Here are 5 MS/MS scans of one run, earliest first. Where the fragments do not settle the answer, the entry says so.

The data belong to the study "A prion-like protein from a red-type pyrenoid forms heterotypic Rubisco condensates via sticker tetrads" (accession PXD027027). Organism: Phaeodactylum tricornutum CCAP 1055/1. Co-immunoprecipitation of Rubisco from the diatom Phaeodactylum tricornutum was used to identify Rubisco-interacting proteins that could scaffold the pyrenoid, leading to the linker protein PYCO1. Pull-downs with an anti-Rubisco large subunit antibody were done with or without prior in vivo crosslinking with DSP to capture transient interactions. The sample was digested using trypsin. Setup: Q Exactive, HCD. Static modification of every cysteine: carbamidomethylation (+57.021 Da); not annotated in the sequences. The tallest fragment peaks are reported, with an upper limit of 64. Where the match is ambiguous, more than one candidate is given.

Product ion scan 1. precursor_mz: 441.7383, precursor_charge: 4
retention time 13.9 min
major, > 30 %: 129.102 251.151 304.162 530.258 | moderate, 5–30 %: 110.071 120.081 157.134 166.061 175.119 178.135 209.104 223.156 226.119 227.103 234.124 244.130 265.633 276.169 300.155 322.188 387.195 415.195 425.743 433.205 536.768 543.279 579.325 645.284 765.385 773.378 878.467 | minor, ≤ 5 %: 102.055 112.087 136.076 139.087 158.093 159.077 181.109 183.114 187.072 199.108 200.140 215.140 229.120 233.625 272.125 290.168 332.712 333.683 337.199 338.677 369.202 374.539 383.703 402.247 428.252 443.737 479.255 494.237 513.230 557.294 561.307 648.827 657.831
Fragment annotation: y1 at 175.119, y2 at 304.162, y3 at 433.205, y4 at 530.258, y4++ at 265.633, y5 at 645.284, y6 at 773.378, y6++ at 387.195, y7++ at 443.737, y8++ at 479.255, y9++ at 536.768, y11++ at 657.831, b2 at 251.151, b3 at 322.188, b5 at 579.325, b5++ at 290.168, b8 at 878.467, y1-NH3 at 158.093, y3-H2O at 415.195, y4-NH3 at 513.230, y11-H2O++ at 648.827, a2 at 223.156, DA-CO internal at 159.077, HA-CO internal at 181.109, DA internal at 187.072, PE-CO internal at 199.108, AK internal at 200.140, HA internal at 209.104, PE internal at 227.103, LD internal at 229.120, KD internal at 244.130, LDA internal at 300.155, HAK internal at 337.199, DAIK internal at 428.252, imm E at 102.055, imm H at 110.071, imm R-NH3 at 112.087
Peptide matches:
- LHAKELDAIKDPEER 99%

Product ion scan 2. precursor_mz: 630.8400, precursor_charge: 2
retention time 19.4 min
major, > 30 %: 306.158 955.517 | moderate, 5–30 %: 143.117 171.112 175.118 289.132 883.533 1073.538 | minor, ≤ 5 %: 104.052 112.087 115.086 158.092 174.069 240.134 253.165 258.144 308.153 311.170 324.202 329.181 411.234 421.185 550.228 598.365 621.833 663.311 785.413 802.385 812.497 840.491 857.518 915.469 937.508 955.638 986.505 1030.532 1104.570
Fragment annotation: y1 at 175.118, y2 at 306.158, y3 at 421.185, y4 at 550.228, y5 at 663.311, b2 at 171.112, b3 at 258.144, b4 at 329.181, b6 at 598.365, b8 at 840.491, b9 at 955.517, y1-NH3 at 158.092, y2-NH3 at 289.132, y6-NH3 at 802.385, y7-NH3 at 915.469, y8-NH3 at 986.505, y9-NH3 at 1073.538, b3-H2O at 240.134, b4-H2O at 311.170, b9-H2O at 937.508, a2 at 143.117, a8 at 812.497, prec-H2O++ at 621.833, imm M at 104.052, imm R-NH3 at 112.087
Peptide matches:
- AVSALRLEDMR 99%

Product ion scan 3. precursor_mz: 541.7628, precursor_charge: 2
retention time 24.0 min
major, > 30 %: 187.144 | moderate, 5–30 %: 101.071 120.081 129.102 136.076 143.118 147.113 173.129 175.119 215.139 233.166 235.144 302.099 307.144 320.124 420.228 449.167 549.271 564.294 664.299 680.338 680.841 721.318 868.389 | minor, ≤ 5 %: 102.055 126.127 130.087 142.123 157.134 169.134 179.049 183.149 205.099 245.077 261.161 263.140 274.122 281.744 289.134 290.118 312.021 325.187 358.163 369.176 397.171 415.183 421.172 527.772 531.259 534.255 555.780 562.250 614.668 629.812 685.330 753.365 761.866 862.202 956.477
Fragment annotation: nothing assigned
Peptide matches: unknown

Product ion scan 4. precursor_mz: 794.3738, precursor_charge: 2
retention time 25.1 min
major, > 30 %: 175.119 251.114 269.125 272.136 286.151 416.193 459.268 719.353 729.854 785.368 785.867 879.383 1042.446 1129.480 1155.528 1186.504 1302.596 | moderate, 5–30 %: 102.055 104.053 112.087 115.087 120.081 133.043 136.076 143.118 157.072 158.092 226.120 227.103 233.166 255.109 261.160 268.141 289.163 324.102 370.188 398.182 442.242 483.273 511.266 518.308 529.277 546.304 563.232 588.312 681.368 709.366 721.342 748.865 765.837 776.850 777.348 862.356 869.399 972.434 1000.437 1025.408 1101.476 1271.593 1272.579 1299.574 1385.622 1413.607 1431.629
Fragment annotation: y1 at 175.119, y2 at 289.163, y4 at 459.268, y5 at 588.312, y6 at 719.353, y7 at 879.383, y8 at 1042.446, y9 at 1155.528, y10 at 1302.596, y11++ at 729.854, b2 at 286.151, b4 at 546.304, b5 at 709.366, b6 at 869.399, b7 at 1000.437, b8 at 1129.480, b9 at 1186.504, y1-NH3 at 158.092, y2-NH3 at 272.136, y4-NH3 at 442.242, y7-NH3 at 862.356, y11-NH3++ at 721.342, b2-H2O at 268.141, b2-NH3 at 269.125, b3-NH3 at 416.193, b4-NH3 at 529.277, a1 at 102.055, a4 at 518.308, a5 at 681.368, prec-H2O++ at 785.368, prec-NH3++ at 785.867, FL-CO internal at 233.166, FL internal at 261.160, YC internal at 324.102, imm M at 104.053, imm R-NH3 at 112.087, imm F at 120.081, imm C(cam) at 133.043, imm Y at 136.076
Peptide matches:
- ERFLYCMEGINR 99%

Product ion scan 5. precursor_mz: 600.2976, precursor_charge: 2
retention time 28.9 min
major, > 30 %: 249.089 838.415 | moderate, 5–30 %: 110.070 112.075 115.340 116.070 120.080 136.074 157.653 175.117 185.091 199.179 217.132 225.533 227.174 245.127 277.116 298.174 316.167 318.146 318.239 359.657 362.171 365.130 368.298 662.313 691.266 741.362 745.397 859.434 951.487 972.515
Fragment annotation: y1 at 175.117, y6 at 741.362, y7 at 838.415, y8 at 951.487, b2 at 249.089, b3 at 362.171, b2-CH4SO at 185.091, b3-CH4SO at 298.174, PF-CO internal at 217.132, PF internal at 245.127, imm F at 120.080
Peptide matches:
- M[+15.9949]TLPFFSNAR 90%